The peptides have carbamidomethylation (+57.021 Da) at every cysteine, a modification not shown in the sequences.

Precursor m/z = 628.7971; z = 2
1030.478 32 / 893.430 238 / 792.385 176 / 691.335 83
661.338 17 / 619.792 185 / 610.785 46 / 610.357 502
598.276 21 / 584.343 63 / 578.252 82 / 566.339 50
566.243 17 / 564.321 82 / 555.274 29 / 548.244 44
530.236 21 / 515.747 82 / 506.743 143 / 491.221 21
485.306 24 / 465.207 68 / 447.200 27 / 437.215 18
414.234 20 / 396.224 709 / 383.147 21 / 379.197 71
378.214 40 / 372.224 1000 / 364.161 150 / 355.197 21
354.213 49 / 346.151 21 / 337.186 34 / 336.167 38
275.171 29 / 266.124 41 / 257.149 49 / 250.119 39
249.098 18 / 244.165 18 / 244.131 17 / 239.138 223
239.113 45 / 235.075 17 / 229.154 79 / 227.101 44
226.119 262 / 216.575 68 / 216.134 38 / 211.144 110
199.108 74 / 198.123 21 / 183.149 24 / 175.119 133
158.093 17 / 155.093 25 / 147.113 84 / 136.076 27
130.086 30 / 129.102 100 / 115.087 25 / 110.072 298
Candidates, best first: {"(+26)-EAHTTISSNDR": "highly likely"}
Modified residues: an acetaldehyde adduct on the N-terminus | Calculated monoisotopic mass: 1255.5793 Da | Error: +0.3 ppm | Intensity explained: 31% | Bonds covered: 7 of 10 | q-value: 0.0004 | Protein's organism: Mus musculus | Measured neutral mass: 1255.580 Da
Ions assigned:
* 110.07 = imm H
* 893.43 = y8
* 619.79 = parent-H2O++
* 792.39 = y7
* 364.16 = b3
* 506.74 = y9-H2O++
* 175.12 = y1
* 691.34 = y6
* 578.25 = y5
* 515.75 = y9++
* 199.11 = a2
* 465.21 = b4
* 227.10 = b2
* 548.24 = b5-H2O
* 336.17 = a3
* 447.20 = b4-H2O
* 346.15 = b3-H2O
* 491.22 = y4
* 437.22 = a4
* 158.09 = y1-NH3

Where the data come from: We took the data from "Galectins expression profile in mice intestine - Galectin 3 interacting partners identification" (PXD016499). This one is from Mus musculus. Recorded for this sample: strain: C57BL/6; material: jejunum enterocytes. Digestion was done with trypsin. Note that fragmentation was by HCD.